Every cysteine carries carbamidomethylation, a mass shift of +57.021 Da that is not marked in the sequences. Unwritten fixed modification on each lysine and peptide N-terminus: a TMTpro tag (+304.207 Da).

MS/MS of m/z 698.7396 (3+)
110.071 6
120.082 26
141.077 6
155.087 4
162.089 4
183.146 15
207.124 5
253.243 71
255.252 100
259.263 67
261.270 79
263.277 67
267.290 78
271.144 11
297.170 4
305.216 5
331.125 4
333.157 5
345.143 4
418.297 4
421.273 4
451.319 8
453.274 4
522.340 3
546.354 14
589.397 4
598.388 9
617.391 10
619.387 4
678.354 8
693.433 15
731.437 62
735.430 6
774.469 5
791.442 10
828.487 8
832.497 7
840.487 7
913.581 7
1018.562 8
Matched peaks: 451.319: y1 +K | 840.487: y5 | 418.297: b1 +L | 546.354: b2 +Q | 617.391: b3 +A | 731.437: b4 +N | 828.487: b5 +P | 589.397: a3 | 120.082: F immonium | 305.216: intact tag
Match: LQANPILEAFGNAK
Probability correct: 95%
Mods: only the fixed ones
Molecular formula: C83[13C]14H158N20[15N]4O26
Monoisotopic mass: 2093.2130 Da
Error: -7.7 ppm
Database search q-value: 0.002
Peptide ends: one end was not made by the enzyme
Residues whose order the peaks leave open: I6-A9, F10-A13

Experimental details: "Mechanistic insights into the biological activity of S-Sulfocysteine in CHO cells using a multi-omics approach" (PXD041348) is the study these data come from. Taxonomy: Cricetulus griseus. Sample conditions: run type: fraction series; strain: CHO-K1 GS; material: cells; extract: tryptic peptides, high pH reversed-phase fraction; fraction: fraction 4. Proteins were digested with trypsin. For these measurements the instrument was timsTOF Pro.